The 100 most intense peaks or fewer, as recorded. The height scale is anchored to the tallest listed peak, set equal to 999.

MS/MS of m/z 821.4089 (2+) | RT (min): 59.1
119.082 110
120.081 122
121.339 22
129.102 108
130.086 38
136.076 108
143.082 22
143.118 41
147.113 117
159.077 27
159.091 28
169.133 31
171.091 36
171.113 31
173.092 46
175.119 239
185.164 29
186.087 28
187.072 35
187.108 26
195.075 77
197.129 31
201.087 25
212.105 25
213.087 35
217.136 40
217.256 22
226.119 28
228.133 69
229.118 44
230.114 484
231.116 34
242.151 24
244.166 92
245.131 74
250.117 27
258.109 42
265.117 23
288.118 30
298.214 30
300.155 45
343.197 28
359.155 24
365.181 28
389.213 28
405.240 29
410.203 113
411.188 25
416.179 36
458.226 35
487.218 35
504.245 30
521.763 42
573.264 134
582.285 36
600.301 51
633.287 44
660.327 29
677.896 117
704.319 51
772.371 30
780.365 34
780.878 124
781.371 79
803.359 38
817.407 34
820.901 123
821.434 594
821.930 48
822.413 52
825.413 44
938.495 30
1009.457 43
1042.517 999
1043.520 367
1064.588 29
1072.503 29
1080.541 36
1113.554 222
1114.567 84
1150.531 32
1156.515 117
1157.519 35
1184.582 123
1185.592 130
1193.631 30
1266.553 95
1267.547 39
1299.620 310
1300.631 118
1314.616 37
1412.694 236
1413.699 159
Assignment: TQIDAAPQLAEDVDR 99%
Modified residues: none; Monoisotopic mass: 1640.8006 Da; Error: +1.6 ppm; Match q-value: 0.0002; Precursor neutral mass: 1640.803 Da; Order taken from the database: T1-Q2, P7-Q8, V13-D14
What each peak is: 143.082 is internal AA; 159.077 is internal DA-CO; 173.092 is internal AE-CO; 175.119 is y1; 187.072 is internal DA; 201.087 is internal AE; 212.105 is b2-H2O; 213.087 is b2-NH3; 226.119 is internal PQ; 229.118 is internal ID; 230.114 is b2; 231.116 is b2 iso1; 242.151 is internal QI; 258.109 is internal DAA; 300.155 is internal IDA; 343.197 is b3; 389.213 is y3; 458.226 is b4; 487.218 is y4-NH3; 504.245 is y4; 521.763 is y9²⁺; 582.285 is b6-H2O; 600.301 is b6; 633.287 is y5; 704.319 is y6; 817.407 is y7; 825.413 is b8; 938.495 is b9; 1042.517 is y9; 1043.520 is y9 iso1; 1113.554 is y10; 1184.582 is y11; 1185.592 is y11 iso1; 1299.620 is y12; 1300.631 is y12 iso1; 1412.694 is y13; 1413.699 is y13 iso1

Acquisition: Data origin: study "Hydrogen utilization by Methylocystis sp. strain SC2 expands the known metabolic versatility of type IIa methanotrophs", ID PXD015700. This sample is of Methylocystis hydrogenophila origin. Proteins were subjected to digestion with trypsin. The spectra were recorded on Q Exactive.